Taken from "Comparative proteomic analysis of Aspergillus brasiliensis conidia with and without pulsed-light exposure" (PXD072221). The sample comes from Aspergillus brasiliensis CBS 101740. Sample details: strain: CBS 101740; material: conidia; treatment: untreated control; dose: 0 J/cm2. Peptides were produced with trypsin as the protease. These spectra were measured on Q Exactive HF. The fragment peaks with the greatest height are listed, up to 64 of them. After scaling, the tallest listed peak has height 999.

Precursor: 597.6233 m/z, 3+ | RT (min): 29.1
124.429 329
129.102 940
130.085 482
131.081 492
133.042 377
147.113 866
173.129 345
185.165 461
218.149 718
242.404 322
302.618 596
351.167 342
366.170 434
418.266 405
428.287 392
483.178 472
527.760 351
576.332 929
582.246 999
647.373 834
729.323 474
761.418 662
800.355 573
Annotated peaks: 129.102 is y1-H2O; 130.085 is y1-NH3; 147.113 is y1; 218.149 is y2; 418.266 is y4; 483.178 is b4; 576.332 is y6; 582.246 is b5; 647.373 is y7; 729.323 is b6; 761.418 is y8; 800.355 is b7
Candidates:
  SEEHVFATENASASIAK	99%
Precursor mass error: -0.1 ppm
Explained intensity: 65%
Bond coverage: 10 of 16
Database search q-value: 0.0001
From protein: Importin N-terminal domain-containing protein (ASPBRDRAFT_56481, A0A1L9UGB0)
Location: 966-982
Taxon: Aspergillus brasiliensis
Measured neutral mass: 1789.848 Da
Residues the ladder does not order: S1-H4, T8-E9, S12-A13, S14-I15